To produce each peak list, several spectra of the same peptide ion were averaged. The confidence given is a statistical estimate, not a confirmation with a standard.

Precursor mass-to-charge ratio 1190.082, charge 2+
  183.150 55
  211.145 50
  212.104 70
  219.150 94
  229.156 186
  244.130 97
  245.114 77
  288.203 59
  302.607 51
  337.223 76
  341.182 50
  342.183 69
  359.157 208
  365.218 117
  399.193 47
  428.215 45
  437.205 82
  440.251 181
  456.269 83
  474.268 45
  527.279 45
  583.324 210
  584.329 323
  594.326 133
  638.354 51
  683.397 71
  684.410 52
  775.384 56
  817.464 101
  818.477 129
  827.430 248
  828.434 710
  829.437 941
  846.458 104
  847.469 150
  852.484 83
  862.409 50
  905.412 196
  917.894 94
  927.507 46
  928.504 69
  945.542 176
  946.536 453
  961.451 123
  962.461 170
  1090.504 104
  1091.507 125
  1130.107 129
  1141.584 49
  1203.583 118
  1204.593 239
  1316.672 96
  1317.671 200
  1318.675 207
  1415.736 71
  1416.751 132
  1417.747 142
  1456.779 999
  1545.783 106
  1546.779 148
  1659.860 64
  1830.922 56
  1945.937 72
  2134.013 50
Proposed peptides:
1. FVSTN[Deamidated]GN[Deamidated]LEVILEGEDVSGEIR: 90%
Modifications: deamidation on N5 and deamidation on N7
Chemical formula: C102H163N25O40
Calculated mass: 2378.1489 Da
Cleavages seen: 9 of 21
Protein match: Cytidylate kinase (cmk, P0A6I0)
Residues: 71-92
Protein's organism: Escherichia coli
Order not shown by the fragments: F1-N7, L8-E9, G14-E15, D16-S18, G19-E20, I21-R22
Peak labels: 288.203 is y2 +IR | 474.268 is y4 +GE | 775.384 is y7 +DVS | 961.451 is y9 +GE | 1090.504 is y10 +E | 1203.583 is y11 +L | 1316.672 is y12 +I | 1415.736 is y13 +V | 829.437 is y15 2+ +LE | 219.150 is a2 | 1091.507 is y10 13C

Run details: Sample organism: Escherichia coli. Fragmentation by HCD.